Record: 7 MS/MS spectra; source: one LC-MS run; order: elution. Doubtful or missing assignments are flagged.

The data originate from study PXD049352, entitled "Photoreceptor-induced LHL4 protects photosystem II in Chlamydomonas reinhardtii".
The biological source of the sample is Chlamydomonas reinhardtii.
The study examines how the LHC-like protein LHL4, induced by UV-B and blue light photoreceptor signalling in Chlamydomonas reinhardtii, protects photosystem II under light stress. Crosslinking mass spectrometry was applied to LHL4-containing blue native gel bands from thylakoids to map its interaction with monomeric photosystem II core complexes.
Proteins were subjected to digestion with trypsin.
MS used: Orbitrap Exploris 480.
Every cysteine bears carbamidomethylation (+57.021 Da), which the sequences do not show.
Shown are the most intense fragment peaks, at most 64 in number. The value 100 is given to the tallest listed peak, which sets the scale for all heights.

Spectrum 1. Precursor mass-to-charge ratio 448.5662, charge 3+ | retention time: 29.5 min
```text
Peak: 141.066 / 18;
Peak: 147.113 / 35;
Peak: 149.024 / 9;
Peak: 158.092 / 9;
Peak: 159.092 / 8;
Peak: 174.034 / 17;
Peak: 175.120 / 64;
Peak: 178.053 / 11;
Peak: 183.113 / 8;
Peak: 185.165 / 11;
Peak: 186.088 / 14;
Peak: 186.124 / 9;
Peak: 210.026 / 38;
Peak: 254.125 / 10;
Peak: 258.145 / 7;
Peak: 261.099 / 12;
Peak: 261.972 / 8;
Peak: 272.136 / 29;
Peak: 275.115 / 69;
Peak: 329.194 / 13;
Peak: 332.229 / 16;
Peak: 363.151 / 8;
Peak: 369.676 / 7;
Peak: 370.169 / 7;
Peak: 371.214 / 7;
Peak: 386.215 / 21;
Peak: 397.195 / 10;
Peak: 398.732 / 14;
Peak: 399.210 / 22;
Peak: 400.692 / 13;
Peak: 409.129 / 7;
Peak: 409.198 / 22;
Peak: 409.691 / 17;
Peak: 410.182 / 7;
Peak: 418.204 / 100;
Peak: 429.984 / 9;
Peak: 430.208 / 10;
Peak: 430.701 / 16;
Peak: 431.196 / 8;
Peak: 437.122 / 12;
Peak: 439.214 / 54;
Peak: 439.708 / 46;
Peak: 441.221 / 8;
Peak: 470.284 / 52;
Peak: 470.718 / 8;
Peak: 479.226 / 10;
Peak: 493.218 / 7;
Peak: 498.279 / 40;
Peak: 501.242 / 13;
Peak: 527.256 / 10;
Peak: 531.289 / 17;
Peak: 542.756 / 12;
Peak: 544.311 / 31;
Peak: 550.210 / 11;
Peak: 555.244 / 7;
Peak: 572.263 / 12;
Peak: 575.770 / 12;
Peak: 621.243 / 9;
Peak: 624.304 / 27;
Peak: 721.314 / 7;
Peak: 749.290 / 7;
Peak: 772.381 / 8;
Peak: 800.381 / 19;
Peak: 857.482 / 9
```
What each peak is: no ion series assigned
Potential peptides: unidentified
Precursor neutral mass: 1342.677 Da

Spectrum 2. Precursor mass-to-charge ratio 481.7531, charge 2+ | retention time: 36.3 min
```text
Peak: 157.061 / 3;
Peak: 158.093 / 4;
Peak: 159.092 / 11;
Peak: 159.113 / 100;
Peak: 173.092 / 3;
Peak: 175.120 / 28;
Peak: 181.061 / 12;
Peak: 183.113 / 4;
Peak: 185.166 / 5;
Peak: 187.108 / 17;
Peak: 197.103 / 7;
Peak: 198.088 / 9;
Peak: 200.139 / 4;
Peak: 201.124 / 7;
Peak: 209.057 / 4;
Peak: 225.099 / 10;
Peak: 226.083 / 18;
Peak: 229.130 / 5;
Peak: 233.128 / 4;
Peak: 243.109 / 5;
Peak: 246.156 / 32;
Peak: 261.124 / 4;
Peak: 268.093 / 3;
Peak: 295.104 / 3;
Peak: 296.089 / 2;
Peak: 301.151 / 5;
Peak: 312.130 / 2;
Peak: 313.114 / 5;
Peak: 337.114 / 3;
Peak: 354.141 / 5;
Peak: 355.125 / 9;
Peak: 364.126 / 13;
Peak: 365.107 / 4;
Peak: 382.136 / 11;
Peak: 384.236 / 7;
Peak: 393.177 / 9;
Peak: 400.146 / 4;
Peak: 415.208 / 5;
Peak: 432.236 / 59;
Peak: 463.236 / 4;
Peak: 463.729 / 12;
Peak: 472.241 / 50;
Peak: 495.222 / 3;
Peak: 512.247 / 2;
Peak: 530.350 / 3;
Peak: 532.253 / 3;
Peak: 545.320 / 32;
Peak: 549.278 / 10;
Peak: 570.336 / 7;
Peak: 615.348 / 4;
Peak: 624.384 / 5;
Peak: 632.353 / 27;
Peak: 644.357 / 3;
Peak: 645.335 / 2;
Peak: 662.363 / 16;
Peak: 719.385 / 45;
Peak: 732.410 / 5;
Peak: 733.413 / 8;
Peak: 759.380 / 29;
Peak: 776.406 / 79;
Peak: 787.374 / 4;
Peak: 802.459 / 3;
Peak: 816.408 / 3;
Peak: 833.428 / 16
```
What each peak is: no ion series assigned
Potential peptides: no peptide assigned
Precursor neutral mass: 961.492 Da

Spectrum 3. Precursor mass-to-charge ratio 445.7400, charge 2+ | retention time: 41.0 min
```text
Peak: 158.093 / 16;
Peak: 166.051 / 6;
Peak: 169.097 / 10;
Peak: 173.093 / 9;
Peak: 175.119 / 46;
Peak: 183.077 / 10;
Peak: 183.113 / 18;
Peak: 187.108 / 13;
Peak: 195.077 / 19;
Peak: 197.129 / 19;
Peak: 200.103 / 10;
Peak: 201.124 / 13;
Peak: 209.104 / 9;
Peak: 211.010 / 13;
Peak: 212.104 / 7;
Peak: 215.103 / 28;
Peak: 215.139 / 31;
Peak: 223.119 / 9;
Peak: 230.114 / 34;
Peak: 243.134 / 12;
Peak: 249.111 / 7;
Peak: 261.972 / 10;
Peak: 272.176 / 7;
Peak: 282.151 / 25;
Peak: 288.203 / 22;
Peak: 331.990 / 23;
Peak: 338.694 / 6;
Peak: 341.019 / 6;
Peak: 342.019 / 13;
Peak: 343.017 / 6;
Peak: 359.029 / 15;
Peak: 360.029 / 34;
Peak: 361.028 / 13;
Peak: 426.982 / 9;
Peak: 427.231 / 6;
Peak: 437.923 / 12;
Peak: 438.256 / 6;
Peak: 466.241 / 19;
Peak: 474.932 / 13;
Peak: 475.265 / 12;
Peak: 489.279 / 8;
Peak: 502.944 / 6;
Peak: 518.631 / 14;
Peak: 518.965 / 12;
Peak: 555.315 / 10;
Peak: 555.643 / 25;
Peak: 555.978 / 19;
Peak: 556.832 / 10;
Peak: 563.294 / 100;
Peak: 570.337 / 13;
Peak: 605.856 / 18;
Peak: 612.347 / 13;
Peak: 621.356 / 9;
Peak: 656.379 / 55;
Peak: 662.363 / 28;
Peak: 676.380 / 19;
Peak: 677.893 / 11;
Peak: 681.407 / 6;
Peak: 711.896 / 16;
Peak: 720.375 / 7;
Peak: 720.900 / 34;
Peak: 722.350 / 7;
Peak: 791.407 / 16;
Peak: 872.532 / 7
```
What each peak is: 158.093 is y1-17; 175.119 is y1; 187.108 is a2; 215.103 is b2; 282.151 is y5^2; 338.694 is y6^2; 466.241 is y4; 563.294 is y5; 676.380 is y6; 791.407 is y7
Potential peptides:
- VDLPAGYR - high
Modifications: none | Elemental formula: C40H63N11O12 | Precursor neutral mass: 889.465 Da | Residues the ladder does not order: A5-Y7

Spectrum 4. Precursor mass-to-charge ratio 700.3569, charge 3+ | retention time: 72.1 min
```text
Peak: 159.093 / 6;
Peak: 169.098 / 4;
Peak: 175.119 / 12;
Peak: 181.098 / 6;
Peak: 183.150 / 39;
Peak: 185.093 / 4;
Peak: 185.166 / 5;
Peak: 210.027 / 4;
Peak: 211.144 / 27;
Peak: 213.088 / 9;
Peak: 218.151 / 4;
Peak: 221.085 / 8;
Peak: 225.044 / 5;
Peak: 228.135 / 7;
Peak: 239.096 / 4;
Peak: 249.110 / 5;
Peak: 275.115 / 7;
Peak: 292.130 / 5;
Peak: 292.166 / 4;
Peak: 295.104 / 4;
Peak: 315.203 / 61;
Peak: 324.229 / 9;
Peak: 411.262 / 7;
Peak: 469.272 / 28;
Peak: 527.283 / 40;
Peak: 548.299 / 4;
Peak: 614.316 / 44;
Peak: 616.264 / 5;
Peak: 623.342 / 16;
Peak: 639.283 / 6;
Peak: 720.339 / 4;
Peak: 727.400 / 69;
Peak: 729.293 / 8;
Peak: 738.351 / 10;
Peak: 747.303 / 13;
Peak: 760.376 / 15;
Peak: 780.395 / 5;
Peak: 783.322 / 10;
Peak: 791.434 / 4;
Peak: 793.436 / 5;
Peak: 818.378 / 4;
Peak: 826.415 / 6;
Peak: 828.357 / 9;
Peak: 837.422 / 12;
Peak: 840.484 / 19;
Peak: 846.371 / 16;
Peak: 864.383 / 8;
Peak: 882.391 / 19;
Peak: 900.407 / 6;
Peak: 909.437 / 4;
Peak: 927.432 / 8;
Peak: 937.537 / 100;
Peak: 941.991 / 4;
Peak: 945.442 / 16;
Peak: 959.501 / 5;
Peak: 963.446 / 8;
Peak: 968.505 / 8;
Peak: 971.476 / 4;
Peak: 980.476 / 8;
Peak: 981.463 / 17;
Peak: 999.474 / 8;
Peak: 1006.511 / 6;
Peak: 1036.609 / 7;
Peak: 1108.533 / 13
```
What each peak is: no ion series assigned
Potential peptides: not identified
Precursor neutral mass: 2098.049 Da

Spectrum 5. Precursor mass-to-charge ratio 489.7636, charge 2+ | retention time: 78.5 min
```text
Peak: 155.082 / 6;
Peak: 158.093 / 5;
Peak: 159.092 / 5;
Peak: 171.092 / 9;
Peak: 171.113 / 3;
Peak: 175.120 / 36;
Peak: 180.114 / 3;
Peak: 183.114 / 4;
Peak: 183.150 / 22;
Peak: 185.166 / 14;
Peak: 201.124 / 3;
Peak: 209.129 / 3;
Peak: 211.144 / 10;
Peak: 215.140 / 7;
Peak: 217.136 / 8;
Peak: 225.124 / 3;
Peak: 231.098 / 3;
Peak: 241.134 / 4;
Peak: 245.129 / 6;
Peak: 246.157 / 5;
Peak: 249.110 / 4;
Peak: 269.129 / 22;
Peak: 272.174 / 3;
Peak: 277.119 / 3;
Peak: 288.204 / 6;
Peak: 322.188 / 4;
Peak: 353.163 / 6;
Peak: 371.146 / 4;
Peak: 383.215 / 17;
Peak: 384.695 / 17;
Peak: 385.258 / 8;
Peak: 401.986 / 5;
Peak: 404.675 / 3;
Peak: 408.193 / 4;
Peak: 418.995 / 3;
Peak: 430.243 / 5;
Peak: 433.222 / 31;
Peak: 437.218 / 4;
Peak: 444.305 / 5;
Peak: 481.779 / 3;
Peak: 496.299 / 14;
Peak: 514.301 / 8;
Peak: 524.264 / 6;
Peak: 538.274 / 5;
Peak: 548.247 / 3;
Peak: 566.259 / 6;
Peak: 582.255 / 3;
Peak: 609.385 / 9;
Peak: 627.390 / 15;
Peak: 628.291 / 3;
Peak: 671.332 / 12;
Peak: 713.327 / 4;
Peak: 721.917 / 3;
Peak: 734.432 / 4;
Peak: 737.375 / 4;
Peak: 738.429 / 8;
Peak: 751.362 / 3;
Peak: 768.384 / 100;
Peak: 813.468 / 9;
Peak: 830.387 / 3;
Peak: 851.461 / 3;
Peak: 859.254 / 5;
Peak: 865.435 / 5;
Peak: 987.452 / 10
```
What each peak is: 158.093 is y1-17; 159.092 is imm. W; 175.120 is y1; 183.150 is a2; 211.144 is b2; 217.136 is int(PF-28); 245.129 is int(PF); 384.695 is y5^2; 408.193 is int(PFY); 433.222 is y6^2; 524.264 is y3; 671.332 is y4; 751.362 is y5-17; 768.384 is y5; 865.435 is y6
Potential peptides:
- LPPFYWR - moderate
Precursor neutral mass: 977.513 Da

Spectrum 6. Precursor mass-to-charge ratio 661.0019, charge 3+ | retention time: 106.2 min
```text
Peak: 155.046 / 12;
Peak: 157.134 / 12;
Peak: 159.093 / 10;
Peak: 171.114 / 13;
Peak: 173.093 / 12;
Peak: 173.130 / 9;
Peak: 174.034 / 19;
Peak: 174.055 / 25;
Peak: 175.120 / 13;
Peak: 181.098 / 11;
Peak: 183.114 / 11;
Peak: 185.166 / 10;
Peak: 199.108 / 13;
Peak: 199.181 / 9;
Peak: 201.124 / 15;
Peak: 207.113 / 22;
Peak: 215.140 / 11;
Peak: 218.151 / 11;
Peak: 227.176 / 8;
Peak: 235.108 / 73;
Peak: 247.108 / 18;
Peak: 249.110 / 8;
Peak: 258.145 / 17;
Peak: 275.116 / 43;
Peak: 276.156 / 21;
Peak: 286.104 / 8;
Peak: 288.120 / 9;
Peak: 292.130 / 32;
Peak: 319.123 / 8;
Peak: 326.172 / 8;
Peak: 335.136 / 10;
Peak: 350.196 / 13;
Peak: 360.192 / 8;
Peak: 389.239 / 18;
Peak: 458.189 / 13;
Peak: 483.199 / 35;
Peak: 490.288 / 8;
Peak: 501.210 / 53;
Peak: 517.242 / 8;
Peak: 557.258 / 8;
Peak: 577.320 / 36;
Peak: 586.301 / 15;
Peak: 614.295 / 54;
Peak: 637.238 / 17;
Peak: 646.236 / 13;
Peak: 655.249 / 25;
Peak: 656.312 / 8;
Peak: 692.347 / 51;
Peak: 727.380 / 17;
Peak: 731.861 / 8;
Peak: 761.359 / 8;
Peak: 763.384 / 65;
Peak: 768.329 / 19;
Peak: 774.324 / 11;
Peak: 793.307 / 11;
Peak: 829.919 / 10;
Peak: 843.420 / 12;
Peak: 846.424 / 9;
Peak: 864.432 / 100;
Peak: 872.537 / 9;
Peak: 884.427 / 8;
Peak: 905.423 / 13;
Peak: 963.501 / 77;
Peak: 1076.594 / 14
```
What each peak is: no ion series assigned
Potential peptides: no reliable match
Precursor neutral mass: 1979.984 Da

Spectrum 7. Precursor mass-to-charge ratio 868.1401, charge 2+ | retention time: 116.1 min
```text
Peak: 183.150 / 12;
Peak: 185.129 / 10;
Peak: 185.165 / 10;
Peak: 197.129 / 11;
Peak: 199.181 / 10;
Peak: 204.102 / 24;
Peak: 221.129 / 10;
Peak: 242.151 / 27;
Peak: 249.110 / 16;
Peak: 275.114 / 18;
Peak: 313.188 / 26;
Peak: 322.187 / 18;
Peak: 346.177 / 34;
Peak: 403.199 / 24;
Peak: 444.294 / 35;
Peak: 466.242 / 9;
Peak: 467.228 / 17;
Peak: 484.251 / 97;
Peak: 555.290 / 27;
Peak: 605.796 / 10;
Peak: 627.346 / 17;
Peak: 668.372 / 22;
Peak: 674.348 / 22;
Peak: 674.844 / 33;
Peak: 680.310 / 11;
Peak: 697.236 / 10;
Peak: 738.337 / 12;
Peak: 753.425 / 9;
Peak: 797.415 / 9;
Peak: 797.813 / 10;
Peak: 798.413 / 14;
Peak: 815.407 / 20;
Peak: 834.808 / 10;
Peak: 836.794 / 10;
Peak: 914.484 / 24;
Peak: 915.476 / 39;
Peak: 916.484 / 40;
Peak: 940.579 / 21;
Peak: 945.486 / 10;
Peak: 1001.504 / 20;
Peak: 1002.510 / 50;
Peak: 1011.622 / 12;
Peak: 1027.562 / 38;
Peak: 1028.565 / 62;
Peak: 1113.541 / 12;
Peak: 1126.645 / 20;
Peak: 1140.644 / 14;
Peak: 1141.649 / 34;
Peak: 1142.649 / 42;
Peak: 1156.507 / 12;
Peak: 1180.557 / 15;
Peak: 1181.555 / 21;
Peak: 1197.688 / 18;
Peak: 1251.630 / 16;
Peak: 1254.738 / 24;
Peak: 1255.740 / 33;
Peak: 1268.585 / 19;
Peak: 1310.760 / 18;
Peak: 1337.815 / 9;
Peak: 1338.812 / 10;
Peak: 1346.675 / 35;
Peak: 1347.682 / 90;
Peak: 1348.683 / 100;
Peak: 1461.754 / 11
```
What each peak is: no ion series assigned
Potential peptides: no confident match
Precursor neutral mass: 1734.266 Da